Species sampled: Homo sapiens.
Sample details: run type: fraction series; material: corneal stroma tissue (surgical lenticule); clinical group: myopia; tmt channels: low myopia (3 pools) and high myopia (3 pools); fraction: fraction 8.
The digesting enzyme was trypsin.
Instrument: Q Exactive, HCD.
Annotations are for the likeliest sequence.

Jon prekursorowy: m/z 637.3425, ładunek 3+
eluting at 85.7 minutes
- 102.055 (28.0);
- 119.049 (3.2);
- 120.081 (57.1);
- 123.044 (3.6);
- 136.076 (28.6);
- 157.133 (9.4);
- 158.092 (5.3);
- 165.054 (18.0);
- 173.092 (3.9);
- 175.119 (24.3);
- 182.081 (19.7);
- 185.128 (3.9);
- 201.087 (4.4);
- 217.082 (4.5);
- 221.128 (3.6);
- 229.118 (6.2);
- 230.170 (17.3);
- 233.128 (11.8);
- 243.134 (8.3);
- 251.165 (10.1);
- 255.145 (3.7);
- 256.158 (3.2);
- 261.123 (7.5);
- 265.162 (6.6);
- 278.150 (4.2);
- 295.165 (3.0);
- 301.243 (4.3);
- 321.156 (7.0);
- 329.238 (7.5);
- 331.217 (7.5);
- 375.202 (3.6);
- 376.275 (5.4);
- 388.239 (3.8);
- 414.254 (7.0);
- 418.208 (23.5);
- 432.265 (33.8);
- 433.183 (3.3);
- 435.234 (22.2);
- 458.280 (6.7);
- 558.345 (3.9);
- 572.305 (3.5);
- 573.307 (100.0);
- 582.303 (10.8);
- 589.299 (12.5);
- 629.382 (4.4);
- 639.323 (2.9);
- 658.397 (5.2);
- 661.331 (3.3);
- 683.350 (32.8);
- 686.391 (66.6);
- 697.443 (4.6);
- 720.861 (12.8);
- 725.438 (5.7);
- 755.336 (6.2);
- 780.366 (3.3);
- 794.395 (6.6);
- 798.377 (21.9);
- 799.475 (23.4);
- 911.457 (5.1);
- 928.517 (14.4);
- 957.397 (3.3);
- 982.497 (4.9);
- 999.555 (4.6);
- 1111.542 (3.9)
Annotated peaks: 175.119 is y_1 +R | 435.234 is y_3 +PY | 582.303 is y_4 +F | 683.350 is y_5 +T | 798.377 is y_6 +N[Deamidated] | 911.457 is y_7 +I | 982.497 is y_8 +A | 1111.542 is y_9 +E | 329.238 is b_1 +[TMT6plex]-V | 458.280 is b_2 +E | 573.307 is b_3 +D | 686.391 is b_4 +I | 799.475 is b_5 +I | 928.517 is b_6 +E | 999.555 is b_7 +A | 158.092 is y_1-NH3 | 321.156 is y_2-NH3 | 418.208 is y_3-NH3 | 780.366 is y_6-H2O | 301.243 is a_1 | 658.397 is a_4 | 157.133 is internal AI-CO | 173.092 is internal EA-CO | 185.128 is internal AI | 201.087 is internal EA | 217.082 is internal N[Deamidated]T | 229.118 is internal DI | 233.128 is internal PY-CO | 243.134 is internal IE | 261.123 is internal PY | 102.055 is immonium E | 120.081 is immonium F | 136.076 is immonium Y | 230.170 is tag ion
Top hit: [TMT6plex]-VEDIIEAIN[Deamidated]TFPYR (0.99)
Modifications: a TMT 6/10/11-plex tag on the N-terminus and deamidation on N9
Elemental formula: C85[13C]4H137N18[15N]O27
Matched intensity: 73%
Protein match: Collagen alpha-1(XII) chain (COL12A1, Q99715)
Precursor neutral mass: 1909.006 Da